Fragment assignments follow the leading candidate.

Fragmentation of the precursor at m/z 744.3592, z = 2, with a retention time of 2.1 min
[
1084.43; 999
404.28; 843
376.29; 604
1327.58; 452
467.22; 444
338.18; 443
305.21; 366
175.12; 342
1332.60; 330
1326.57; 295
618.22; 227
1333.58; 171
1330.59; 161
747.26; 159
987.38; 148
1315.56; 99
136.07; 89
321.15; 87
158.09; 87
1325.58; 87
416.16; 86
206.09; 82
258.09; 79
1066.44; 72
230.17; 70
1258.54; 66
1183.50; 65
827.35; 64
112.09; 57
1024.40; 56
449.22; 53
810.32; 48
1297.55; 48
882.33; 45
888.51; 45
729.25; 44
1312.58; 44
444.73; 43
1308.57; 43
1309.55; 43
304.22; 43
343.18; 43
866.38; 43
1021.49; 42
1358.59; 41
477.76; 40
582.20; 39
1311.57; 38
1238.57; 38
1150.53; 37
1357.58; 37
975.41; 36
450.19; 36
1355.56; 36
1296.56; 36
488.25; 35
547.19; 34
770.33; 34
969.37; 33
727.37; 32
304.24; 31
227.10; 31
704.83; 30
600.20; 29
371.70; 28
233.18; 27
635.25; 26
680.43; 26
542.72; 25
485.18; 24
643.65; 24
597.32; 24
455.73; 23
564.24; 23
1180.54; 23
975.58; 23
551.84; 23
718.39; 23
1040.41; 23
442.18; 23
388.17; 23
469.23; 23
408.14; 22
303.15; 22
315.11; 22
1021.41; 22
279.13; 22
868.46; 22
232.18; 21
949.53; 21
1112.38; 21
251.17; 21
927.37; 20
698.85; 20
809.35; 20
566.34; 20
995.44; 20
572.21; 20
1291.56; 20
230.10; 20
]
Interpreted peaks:
y1 +R 175.12
y2 +Y 338.18
y3 +E 467.22
y6 +TSD 770.33
y7 +G 827.35
y8 +C(+57.02) 987.38
y9 +P 1084.43
y9++ 542.72
b1 +(+304.21)-V 404.28
b4 +PC(+57.02)G 718.39
b7 +TSD 1021.49
b8 +E 1150.53
y1-NH3 158.09
y2-NH3 321.15
y3-NH3 450.19
y4-H2O 564.24
y7-NH3 810.32
y8-H2O 969.37
a1 376.29
int(PC(+57.02)-CO) 230.10
int(PC(+57.02)) 258.09
int(PC(+57.02)G) 315.11
int(DEY) 408.14
int(PC(+57.02)GTSD) 618.22
imm(Y) 136.07
cleaved tag 305.21
Best candidate: (+304.21)-VPC(+57.02)GTSDEYR
Posterior probability: 99%
PTMs: a TMTpro tag on the N-terminus and carbamidomethylation on C3 | Monoisotopic mass: 1486.7047 Da | Share of listed intensity explained: 56% | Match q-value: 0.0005 | From protein: AP-3 complex subunit beta-2 (AP3B2, Q13367) | Residues: 1024-1033 | Taxon: Homo sapiens | Neutral mass: 1486.704 Da | Order taken from the database: T5-D7

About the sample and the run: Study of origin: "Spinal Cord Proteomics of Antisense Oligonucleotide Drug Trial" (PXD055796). Derived from Homo sapiens. Sample conditions: run type: fraction series; material: spinal cord tissue; extract: high-pH reversed-phase peptide fraction; fraction: 49. Digestion protease: trypsin. Precursors were fragmented using HCD; instrument: Orbitrap Astral.